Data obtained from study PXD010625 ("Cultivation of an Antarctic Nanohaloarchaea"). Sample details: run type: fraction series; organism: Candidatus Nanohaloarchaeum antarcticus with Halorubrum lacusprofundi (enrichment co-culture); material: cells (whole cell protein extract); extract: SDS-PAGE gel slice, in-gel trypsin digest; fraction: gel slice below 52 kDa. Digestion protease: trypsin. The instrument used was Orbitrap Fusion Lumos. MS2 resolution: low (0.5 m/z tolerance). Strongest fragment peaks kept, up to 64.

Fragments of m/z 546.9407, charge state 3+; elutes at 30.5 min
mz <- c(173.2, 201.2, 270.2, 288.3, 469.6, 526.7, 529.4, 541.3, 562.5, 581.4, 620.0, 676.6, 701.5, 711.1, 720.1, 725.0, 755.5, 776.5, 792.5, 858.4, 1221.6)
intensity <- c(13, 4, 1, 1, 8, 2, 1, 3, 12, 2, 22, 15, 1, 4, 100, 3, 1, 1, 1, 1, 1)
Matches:
1. SLSLDADQLDRYSR (prob. 99%)
PTMs: none; Elemental formula: C68H111N21O26; Explained intensity: 93%; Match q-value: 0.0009; Observed mass: 1637.800 Da
Ion assignments: 173.2 a2; 201.2 b2; 288.3 b3; 469.6 y7++; 541.3 parent-H2O+++; 562.5 y9++; 581.4 y4; 620.0 y10++; 676.6 y11++; 711.1 y12-H2O++; 720.1 y12++